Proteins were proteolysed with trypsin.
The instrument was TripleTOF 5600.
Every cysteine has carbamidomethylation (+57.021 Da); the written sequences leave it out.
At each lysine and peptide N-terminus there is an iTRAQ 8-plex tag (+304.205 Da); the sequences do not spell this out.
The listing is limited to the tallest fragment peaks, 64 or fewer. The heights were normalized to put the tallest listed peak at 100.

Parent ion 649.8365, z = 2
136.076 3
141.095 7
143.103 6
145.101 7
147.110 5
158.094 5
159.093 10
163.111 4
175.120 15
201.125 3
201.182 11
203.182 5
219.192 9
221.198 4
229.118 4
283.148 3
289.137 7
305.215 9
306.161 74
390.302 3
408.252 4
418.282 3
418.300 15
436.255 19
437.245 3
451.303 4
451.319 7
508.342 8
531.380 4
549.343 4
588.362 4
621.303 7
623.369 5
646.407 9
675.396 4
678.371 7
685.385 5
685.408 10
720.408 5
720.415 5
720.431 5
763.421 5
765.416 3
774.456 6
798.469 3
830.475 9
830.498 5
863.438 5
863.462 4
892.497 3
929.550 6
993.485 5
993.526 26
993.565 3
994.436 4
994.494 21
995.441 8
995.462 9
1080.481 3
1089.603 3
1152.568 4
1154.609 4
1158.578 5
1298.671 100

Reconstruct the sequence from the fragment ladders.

Precursor m/z 649.8365 at 2+ works out to 1297.658 Da neutral mass.

y-ion ladder, read starting at the C-terminus, from H2O plus a proton (19.018):
y1 175.120: +156.102 = R
y2 306.161: +131.041 = M
y? 621.303: +315.142 = residues not identified by this step
y? 863.438: +242.135 = possibly E + L/I
End of the y ladder to MH+: 435.23 = M with the terminal +304.21

Reading the b ions from the N-terminus, with a proton (1.007) as the start:
b1 436.255: +435.248 = M with the terminal +304.21
b2 549.343: +113.088 = L/I
b4 765.416: +216.073 = possibly D + T, or E + S
b6 993.526: +228.110 = possibly D + L/I, or E + V, or M + P
MH+ minus water minus the last b ion: 287.13 = possibly M + R, or T + W

Joining the ladders at b 549.343 and y 621.303: 129.03 = E
Joining the ladders at b 765.416 and y 621.303: 87.05 = S

Combined: MLES[228.110]MR. These steps give only the mass of each gap. L stands for leucine or isoleucine, which have the same mass.

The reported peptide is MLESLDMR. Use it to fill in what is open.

LD accounts for the 228.110 gap (calc. 228.111).
Whole peptide: calculated 1297.668 Da, measured 1297.658.

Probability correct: 0.99
Peak identities: 175.120: y1 | 306.161: y2 | 621.303: y5 | 863.438: y7 | 436.255: b1 | 549.343: b2 | 765.416: b4 | 993.526: b6 | 158.094: y1-NH3 | 289.137: y2-NH3 | 305.215: cleaved tag